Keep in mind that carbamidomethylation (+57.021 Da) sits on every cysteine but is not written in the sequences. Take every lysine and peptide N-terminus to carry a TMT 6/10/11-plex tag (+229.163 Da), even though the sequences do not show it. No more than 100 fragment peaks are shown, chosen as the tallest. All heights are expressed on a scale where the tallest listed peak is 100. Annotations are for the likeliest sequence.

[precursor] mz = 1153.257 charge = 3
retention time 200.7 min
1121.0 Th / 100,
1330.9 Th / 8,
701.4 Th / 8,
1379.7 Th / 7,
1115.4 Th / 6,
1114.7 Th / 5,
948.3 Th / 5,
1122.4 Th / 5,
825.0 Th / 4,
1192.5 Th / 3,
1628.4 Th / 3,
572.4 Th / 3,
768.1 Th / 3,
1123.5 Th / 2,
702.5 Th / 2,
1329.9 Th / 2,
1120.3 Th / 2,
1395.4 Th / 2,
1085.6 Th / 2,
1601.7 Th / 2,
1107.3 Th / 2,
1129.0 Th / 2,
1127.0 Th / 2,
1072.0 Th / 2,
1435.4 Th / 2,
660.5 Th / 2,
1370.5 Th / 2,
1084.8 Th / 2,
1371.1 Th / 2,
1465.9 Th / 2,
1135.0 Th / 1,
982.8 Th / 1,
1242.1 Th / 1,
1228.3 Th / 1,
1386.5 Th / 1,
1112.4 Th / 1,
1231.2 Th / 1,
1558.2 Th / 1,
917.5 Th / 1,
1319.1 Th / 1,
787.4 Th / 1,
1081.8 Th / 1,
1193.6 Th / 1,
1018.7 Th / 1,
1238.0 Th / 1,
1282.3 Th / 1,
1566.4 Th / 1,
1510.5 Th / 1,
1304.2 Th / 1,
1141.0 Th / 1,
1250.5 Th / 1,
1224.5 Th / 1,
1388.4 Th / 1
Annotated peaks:
ion	m/z
y4	701.4
y9^2+	768.1
y10^2+	825.0
y12^2+	948.3
b3	572.4
b8	1192.5
y19-H3PO4^2+	1330.9
prec-H3PO4^3+	1121.0
y4 13C	702.5
b8 13C	1193.6
Best hit: NIDQSEFEGFS[Phospho]FVNSEFLKPEVK
Reliability: highly likely
Lower-ranked matches: none
Modified residues: phosphorylation on S11; Monoisotopic mass: 3456.7463 Da; Explained intensity: 62%; Protein: Isoform Beta-II of Protein kinase C beta type (Prkcb, P68404-2); Protein positions: 650-672; Precursor neutral mass: 3456.749 Da

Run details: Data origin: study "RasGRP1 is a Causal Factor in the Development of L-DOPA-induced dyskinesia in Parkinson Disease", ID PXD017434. This sample is of Mus musculus origin. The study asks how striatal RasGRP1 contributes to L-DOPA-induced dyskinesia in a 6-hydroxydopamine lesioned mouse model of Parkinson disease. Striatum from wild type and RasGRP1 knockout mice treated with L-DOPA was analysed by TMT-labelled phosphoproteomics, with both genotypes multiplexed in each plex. Enzymatic digestion was performed using trypsin. Precursors were fragmented using CID; instrument: Orbitrap Fusion. Fragments were measured at unit resolution, so match them within 0.5 m/z.